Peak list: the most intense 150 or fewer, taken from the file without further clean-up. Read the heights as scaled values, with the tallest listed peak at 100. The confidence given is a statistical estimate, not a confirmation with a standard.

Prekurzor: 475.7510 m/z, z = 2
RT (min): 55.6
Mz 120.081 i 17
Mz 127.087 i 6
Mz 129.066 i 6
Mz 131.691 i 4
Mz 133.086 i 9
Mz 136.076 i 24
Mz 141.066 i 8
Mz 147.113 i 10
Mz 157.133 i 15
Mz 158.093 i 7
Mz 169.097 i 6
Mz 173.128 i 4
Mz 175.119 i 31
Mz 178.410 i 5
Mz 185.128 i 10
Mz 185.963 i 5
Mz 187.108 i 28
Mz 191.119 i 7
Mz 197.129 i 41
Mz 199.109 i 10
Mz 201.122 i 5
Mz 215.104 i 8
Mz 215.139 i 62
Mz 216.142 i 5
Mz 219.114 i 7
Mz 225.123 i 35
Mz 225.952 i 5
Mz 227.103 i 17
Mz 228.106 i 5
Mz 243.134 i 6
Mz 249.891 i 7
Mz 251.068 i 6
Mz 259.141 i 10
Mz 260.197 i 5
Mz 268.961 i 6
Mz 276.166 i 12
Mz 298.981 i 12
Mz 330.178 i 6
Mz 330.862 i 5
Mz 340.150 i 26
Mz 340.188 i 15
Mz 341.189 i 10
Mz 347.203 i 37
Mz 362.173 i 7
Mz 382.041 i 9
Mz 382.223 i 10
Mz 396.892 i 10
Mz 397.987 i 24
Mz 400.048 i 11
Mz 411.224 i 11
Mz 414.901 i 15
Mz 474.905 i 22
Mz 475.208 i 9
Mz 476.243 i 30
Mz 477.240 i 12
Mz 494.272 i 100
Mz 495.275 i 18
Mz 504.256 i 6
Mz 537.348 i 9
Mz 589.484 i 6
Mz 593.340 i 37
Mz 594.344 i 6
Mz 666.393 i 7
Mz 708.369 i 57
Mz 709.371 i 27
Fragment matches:
175.119	y1 +R
276.166	y2 +T
347.203	y3 +A
494.272	y4 +F
593.340	y5 +V
708.369	y6 +D
411.224	y7++ +L
243.134	b2 +EL
158.093	y1-NH3
259.141	y2-NH3
330.178	y3-NH3
225.123	b2-H2O
340.150	b3-H2O
215.139	a2
187.108	int. DV-CO
191.119	int. FA-CO
215.104	int. DV
219.114	int. FA
362.173	int. DVF
120.081	immonium F
216.142	a2 isotope
495.275	y4 isotope
594.344	y5 isotope
709.371	y6 isotope
Putative peptide: ELDVFATR
Estimated confidence: confident
Other contenders: -
Molecular formula: C42H67N11O14
Mass error: +0.6 ppm
Organism: Salpingoeca rosetta
Stretches of unproven order: none

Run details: Proteolytic enzyme: trypsin.